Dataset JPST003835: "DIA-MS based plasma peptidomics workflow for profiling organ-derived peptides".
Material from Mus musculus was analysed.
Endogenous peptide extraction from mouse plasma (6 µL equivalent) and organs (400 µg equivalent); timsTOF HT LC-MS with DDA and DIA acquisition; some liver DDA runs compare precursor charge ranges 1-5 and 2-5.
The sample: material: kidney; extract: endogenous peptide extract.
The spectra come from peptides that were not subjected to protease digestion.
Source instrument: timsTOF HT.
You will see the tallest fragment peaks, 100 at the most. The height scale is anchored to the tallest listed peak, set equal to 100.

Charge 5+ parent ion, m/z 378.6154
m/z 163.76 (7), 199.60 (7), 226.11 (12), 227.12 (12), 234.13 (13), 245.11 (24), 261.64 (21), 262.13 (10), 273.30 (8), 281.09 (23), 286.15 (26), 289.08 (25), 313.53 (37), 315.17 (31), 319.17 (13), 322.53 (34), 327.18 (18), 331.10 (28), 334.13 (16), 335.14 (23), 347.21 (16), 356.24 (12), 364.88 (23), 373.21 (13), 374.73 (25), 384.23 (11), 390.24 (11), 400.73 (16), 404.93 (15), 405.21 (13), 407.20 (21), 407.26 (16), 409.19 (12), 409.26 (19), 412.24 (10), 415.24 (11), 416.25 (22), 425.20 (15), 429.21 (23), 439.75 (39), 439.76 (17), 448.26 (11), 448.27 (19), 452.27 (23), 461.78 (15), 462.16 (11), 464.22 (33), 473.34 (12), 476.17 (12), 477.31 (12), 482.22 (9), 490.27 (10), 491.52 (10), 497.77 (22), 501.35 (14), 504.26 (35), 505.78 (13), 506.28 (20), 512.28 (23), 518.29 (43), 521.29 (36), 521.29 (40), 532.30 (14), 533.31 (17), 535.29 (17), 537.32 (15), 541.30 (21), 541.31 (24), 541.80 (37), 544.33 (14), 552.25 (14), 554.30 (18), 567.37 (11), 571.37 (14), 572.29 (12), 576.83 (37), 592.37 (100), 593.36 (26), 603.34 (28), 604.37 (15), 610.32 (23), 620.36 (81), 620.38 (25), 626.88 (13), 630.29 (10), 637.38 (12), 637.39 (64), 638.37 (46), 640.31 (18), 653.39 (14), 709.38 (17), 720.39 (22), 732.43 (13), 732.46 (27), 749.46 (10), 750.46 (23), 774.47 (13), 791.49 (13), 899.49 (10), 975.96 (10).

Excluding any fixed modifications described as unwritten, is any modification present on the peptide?
Nope.

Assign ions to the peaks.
{"262.13": "y2", "390.24": "y3", "610.32": "y5", "709.38": "y6", "497.77": "y9++", "407.26": "b3", "521.29": "b4", "620.36": "b5", "374.73": "b6++", "448.27": "b7++", "505.78": "b8++", "541.30": "b9++", "245.11": "y2-NH3", "373.21": "y3-NH3", "535.29": "y4-H2O", "504.26": "b4-NH3", "603.34": "b5-NH3", "439.75": "b7-NH3++", "532.30": "b9-H2O++", "592.37": "a5", "384.23": "int(RIN)", "407.20": "int(YKD)", "490.27": "int(VKFD)"}

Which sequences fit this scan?
#1 HRINVKFDAVVGYKDK [0.99]

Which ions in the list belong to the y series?
y2, y3, y5, y6 and y9.

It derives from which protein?
Estradiol 17-beta-dehydrogenase 11 (Hsd17b11, Q9EQ06), residues 283 to 298.

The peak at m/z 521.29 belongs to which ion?
At m/z 521.29 the ion is b4, which denotes the first 4 residues (HRIN), charge 1+.

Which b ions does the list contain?
b3, b4, b5, b6, b7, b8 and b9.